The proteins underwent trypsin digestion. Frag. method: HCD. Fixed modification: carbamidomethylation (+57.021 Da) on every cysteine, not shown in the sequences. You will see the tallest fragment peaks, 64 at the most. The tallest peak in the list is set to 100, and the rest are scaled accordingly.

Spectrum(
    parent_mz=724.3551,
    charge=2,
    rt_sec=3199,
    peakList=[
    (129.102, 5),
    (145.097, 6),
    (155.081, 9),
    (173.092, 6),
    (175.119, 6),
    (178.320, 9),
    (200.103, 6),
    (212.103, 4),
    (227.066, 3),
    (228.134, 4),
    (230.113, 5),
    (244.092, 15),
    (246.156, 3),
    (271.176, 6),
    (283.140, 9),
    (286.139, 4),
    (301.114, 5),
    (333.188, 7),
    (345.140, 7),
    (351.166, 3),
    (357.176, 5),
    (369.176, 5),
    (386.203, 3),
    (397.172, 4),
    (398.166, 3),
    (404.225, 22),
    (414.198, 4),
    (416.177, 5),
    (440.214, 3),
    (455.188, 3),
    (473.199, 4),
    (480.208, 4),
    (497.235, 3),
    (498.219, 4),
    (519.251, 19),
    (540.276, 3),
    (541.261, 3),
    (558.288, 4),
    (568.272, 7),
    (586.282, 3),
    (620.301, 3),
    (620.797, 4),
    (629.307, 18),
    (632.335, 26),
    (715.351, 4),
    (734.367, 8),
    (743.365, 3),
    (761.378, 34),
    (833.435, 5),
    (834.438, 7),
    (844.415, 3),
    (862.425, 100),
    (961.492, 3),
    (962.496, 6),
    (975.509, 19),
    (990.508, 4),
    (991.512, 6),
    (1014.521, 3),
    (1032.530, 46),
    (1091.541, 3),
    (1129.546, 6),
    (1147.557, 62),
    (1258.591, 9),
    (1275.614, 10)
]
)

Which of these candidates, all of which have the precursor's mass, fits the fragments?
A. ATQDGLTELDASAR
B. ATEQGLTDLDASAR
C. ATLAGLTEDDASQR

ATQDGLTELDASAR, labeled A.

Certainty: very strong, 99%
Peak labels:
mz,ion
145.097,a2
155.081,b2-H2O
173.092,b2
175.119,y1
212.103,internal TQ-H2O
230.113,internal TQ
244.092,internal QD
246.156,y2
283.140,b3-H2O
286.139,internal DGL
301.114,internal QDG
333.188,y3
345.140,internal TQD
398.166,b4-H2O
404.225,y4
414.198,internal QDGL
416.177,b4
455.188,b5-H2O
473.199,b5
519.251,y5
558.288,a6
568.272,b6-H2O
586.282,b6
629.307,y12-H2O²⁺
632.335,y6
715.351,precursor-H2O²⁺
743.365,y7-H2O
761.378,y7
844.415,y8-H2O
862.425,y8
975.509,y9
1014.521,y10-H2O
1032.530,y10
1129.546,y11-H2O
1147.557,y11
1258.591,y12-NH3
1275.614,y12
Likely interfering peptide: AAGVGEQVSEITER (2+, m/z 723.36): b3 200.103, y6 734.367, y7 833.435, y8 961.492